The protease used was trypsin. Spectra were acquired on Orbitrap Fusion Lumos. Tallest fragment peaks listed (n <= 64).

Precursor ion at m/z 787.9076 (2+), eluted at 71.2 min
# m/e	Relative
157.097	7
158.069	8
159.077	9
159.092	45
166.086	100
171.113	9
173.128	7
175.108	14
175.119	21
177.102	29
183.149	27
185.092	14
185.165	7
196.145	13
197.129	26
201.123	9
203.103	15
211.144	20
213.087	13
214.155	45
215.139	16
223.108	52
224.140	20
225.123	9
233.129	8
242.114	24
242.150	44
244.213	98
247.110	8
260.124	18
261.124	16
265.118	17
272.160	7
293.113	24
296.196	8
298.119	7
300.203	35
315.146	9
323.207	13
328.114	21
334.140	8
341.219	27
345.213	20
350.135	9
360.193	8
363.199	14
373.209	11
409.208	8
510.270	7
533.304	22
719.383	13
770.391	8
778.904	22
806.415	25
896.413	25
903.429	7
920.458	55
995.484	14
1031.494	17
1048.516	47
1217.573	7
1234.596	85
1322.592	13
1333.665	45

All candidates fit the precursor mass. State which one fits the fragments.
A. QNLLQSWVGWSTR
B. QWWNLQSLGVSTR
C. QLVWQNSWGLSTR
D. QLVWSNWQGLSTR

C
Counting the matched b and y ions gives 2 for A, 3 for B, 12 for C and 8 for D.

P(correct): 0.99
Assigned peaks: 159.092: imm. W, 171.113: int(GL), 173.128: int(LS-CO), 175.119: y1, 201.123: int(LS), 214.155: a2, 224.140: b2-H2O, 225.123: b2-NH3, 242.150: b2, 315.146: int(WQ), 323.207: b3-H2O, 341.219: b3, 360.193: y6++, 363.199: y3, 510.270: b4-NH3, 533.304: y5, 719.383: y6, 778.904: precursor-H2O++, 806.415: y7, 903.429: y8-NH3, 920.458: y8, 1031.494: y9-NH3, 1048.516: y9, 1217.573: y10-NH3, 1234.596: y10, 1333.665: y11